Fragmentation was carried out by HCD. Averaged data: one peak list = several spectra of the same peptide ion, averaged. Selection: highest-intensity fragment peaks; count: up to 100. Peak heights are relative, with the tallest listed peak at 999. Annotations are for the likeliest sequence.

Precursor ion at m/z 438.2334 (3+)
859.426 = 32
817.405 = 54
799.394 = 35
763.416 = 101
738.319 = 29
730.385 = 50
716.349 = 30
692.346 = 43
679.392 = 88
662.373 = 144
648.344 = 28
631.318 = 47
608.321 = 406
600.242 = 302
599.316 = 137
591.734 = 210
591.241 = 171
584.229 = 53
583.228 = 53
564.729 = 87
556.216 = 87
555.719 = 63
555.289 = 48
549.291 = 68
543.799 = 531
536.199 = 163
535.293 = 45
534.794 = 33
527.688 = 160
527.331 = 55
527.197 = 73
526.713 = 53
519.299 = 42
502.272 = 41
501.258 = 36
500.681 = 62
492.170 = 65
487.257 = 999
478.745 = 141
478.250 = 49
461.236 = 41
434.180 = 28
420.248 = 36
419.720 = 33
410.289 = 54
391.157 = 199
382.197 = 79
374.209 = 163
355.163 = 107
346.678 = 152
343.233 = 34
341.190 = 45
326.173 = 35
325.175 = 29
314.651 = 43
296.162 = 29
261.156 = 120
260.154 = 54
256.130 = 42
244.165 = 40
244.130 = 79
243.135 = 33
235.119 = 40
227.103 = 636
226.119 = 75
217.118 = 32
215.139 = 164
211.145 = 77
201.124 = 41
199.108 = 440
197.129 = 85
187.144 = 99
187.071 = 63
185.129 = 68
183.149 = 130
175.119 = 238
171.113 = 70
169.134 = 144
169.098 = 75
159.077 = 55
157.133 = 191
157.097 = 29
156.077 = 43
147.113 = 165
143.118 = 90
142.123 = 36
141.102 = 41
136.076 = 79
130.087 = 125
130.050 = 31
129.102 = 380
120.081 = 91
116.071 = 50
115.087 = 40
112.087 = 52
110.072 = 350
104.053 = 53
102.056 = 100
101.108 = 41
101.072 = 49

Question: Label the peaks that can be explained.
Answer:
ion	m/z
y1	175.119
y4	519.299
y4++	260.154
y5	648.344
y6++	374.209
y8++	487.257
y8+++	325.175
y9++	543.799
y10++	608.321
b2	227.103
y4-NH3	502.272
y5-NH3	631.318
y6-NH3	730.385
y7-NH3	859.426
y8-H2O++	478.250
y8-NH3++	478.745
y9-H2O++	534.794
y10-H2O++	599.316
a2	199.108
internal PEV	326.173
Imm-E	102.056
Imm-R-NH3	112.087

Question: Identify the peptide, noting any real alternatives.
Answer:
1. PELPEVETSRR - secure, 99%